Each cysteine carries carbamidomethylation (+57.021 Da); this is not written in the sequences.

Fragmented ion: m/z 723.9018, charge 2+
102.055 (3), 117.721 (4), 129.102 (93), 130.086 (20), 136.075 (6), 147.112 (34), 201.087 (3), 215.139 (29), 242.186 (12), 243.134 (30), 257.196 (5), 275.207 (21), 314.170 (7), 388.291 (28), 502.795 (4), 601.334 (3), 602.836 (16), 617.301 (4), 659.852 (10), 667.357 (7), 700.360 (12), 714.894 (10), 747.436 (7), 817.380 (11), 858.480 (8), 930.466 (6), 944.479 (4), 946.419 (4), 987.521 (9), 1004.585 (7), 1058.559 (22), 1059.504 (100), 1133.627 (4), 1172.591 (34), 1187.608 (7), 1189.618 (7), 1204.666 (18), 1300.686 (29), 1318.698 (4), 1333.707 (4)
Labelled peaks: 147.112 is y1 +K; 275.207 is y2 +K; 388.291 is y3 +L; 747.436 is y6 +PFD; 1004.585 is y8 +TR; 502.795 is y8(2+); 1133.627 is y9 +Q[+0.9840]; 1204.666 is y10 +A; 602.836 is y10(2+); 1333.707 is y11 +E; 667.357 is y11(2+); 243.134 is b2 +LE; 314.170 is b3 +A; 700.360 is b6 +Q[+0.9840]TR; 944.479 is b8 +PF; 1059.504 is b9 +D; 1172.591 is b10 +L; 1300.686 is b11 +K; 129.102 is y1-H2O; 130.086 is y1-NH3; 257.196 is y2-H2O; 215.139 is a2; 714.894 is precursor-H2O(2+); 201.087 is int EA; 242.186 is int LK; 601.334 is int PFDLK; 102.055 is imm(E)
Proposed peptides:
1. LEAQ[+0.9840]TRPFDLKK (confidence 0.99)
Molecular formula: C65H107N17O20
Precursor mass error: +0.8 ppm
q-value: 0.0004
Protein's organism: Homo sapiens

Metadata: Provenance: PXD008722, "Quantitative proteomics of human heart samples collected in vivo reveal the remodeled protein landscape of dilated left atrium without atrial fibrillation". Species of origin: Homo sapiens. Proteins were cut into peptides with trypsin. Data were collected with HCD fragmentation on Q Exactive.